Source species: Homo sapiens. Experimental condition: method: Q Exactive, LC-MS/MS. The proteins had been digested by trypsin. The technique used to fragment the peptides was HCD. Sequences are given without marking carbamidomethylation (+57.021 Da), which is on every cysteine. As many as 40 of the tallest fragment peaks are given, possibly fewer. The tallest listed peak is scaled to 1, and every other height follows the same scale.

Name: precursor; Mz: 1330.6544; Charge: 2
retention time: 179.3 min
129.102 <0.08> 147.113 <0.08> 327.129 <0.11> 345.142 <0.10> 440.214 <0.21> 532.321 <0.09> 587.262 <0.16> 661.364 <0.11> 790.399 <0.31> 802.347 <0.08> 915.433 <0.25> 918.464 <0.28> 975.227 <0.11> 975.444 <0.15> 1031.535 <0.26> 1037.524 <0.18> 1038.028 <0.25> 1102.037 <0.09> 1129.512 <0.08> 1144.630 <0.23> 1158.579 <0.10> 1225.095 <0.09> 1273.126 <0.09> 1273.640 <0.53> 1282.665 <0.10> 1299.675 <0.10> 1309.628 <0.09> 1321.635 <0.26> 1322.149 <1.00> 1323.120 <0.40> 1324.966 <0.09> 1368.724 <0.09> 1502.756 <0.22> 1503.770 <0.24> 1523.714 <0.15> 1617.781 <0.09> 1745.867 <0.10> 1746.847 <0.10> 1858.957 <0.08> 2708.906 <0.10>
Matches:
1. DAASLESQLQDTQELLQEETRQK [0.99]
Molecular formula: C109H182N32O45 | Calculated monoisotopic mass: 2659.2937 Da | Precursor mass error: +0.2 ppm | Share of listed intensity explained: 70% | Protein match: Myosin-10 (MYH10, P35580) | Protein's organism: Homo sapiens
Annotation: 129.102 (y(1)-H2O+); 147.113 (y(1)+); 327.129 (b(4)-H2O+); 345.142 (b(4)+); 440.214 (b(5)-H2O+); 532.321 (y(4)+); 587.262 (b(6)+); 661.364 (y(5)+); 790.399 (y(6)+); 802.347 (b(8)+); 915.433 (b(9)+); 918.464 (y(7)+); 1031.535 (y(8)+); 1037.524 (y(17)++); 1038.028 (y(17)++ isotope); 1102.037 (y(18)++); 1144.630 (y(9)+); 1158.579 (y(19)++); 1273.126 (y(22)++); 1321.635 (precursor-H2O++); 1322.149 (precursor-NH3++); 1502.756 (y(12)+); 1503.770 (y(12)+ isotope); 1617.781 (y(13)+); 1745.867 (y(14)+); 1858.957 (y(15)+)